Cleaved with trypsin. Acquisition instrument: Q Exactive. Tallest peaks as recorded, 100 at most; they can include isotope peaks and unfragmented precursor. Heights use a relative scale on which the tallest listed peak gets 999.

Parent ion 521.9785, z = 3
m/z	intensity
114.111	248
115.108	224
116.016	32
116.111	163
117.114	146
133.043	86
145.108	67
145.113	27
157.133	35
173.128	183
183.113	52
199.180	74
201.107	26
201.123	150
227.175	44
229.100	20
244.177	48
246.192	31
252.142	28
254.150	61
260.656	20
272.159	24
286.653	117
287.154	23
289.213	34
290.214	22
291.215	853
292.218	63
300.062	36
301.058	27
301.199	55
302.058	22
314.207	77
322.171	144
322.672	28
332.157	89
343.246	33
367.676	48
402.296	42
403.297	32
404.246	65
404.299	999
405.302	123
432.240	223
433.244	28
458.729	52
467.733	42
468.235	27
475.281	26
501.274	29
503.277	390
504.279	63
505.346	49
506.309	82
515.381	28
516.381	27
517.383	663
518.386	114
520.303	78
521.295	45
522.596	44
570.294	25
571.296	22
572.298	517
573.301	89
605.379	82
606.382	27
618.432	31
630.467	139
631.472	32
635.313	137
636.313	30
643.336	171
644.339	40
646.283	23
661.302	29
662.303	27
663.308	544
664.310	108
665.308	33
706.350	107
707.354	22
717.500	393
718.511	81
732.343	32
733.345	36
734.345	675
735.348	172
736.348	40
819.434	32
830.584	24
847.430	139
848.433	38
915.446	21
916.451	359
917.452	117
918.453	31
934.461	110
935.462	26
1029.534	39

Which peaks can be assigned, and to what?
- 291.215: y1
- 404.299: y2
- 517.383: y3
- 630.467: y4
- 717.500: y5
- 830.584: y6
- 244.177: b1
- 301.199: b2
- 432.240: b3
- 503.277: b4
- 663.308: b5
- 734.345: b6
- 847.430: b7
- 934.461: b8
- 916.451: b8-H2O
- 1029.534: b9-H2O
- 404.246: a3
- 475.281: a4
- 635.313: a5
- 706.350: a6
- 819.434: a7
- 173.128: int(IS-CO)
- 183.113: int(IS-H2O)
- 199.180: int(IL-CO)
- 201.123: int(IS)
- 227.175: int(IL)
- 254.150: int(AIS-H2O)
- 272.159: int(AIS)
- 314.207: int(ISI)
- 133.043: C(cam) immonium
- 145.108: tag ion
- 114.111: tag reporter
- 115.108: tag reporter
- 116.111: tag reporter
- 117.114: tag reporter
- 292.218: y1 iso1
- 405.302: y2 iso1
- 433.244: b3 iso1
- 504.279: b4 iso1
- 518.386: y3 iso1
- 631.472: y4 iso1
- 636.313: a5 iso1
- 664.310: b5 iso1
- 665.308: b5 iso2
- 707.354: a6 iso1
- 735.348: b6 iso1
- 736.348: b6 iso2
- 848.433: b7 iso1
- 917.452: b8-H2O iso1
- 918.453: b8-H2O iso2
- 935.462: b8 iso1

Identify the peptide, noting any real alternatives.
1) (+144.10)-VGMAC(+57.02)AISILLK(+144.10), probability 99%

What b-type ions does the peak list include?
b1, b2, b3, b4, b5, b6, b7 and b8.

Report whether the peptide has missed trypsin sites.
Count: 0.

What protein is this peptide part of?
L-lactate dehydrogenase C chain (Ldhc, P00342), residues 31 to 42.